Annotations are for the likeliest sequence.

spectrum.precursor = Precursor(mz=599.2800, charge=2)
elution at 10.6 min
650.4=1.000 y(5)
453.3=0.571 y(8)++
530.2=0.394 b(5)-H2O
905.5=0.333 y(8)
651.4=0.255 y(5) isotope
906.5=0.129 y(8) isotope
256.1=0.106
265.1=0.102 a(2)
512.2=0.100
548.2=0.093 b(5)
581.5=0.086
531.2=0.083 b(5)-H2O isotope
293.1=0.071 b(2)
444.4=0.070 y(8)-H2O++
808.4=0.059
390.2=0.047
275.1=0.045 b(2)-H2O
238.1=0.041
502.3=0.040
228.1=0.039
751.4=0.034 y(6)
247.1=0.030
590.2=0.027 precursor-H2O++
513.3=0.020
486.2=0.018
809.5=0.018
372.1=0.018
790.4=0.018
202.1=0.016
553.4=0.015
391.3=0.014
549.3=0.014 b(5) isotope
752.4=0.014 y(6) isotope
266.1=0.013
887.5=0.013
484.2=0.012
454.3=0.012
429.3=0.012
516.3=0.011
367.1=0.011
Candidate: EYPGTPYSQR
Assignment confidence: 99%
Mods: none
Molecular formula: C53H76N14O18
Calculated mass: 1196.5462 Da
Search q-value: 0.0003
Precursor neutral mass: 1196.545 Da
Order not shown by the fragments: E1-Y2, P3-G4, P6-R10

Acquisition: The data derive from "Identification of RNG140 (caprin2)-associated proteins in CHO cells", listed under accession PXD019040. Organism of origin: Rattus norvegicus. The study looks for proteins that associate with the RNA-binding protein RNG140 (caprin2), which is involved in translational regulation. CHO cells stably expressing GFP or RNG140-GFP were immunoprecipitated with anti-GFP, and the co-precipitated proteins were identified by mass spectrometry. The sample: strain: CHO; material: cells; genotype: stable expression of RNG140-GFP; treatment: anti-GFP immunoprecipitation; extract: immunoprecipitate, in-gel trypsin digest. Proteins were cut into peptides with trypsin. The instrument in this experiment was LTQ Orbitrap Elite. Fragment masses are of low resolution, good to about 0.5 m/z.